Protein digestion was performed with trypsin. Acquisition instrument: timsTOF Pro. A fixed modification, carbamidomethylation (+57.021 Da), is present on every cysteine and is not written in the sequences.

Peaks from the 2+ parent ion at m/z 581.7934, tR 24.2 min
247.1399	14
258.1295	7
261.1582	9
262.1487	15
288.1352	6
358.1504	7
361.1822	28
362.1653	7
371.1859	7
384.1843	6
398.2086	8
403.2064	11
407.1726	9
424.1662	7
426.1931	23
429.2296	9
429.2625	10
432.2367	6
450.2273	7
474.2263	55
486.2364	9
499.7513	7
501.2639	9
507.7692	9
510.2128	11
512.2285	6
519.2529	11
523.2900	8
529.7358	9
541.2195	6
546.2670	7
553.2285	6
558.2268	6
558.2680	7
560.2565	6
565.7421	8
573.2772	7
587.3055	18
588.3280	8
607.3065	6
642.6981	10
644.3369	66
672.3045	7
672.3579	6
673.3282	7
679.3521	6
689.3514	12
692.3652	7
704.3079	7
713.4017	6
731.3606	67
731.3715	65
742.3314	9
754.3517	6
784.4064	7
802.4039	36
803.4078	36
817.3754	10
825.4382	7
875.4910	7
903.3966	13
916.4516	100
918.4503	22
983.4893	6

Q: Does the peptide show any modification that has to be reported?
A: Nope.

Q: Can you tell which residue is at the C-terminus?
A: Arginine, R.

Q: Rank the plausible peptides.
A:
* FVNASGLPDSR | 0.99

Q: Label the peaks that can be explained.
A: 247.1399 = b2; 262.1487 = y2; 361.1822 = b3; 474.2263 = y4; 499.7513 = y10-17(2+); 519.2529 = b5; 558.2680 = b6-18; 573.2772 = p-17(2+); 587.3055 = y5; 644.3369 = y6; 689.3514 = b7; 731.3715 = y7; 784.4064 = y8-18; 802.4039 = y8; 803.4078 = y8+i; 916.4516 = y9

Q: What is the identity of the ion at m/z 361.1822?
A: For m/z 361.1822, the assignment is b3: the first 3 residues (FVN), charge 1+.

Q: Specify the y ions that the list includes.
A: y2, y4, y5, y6, y7, y8 and y9.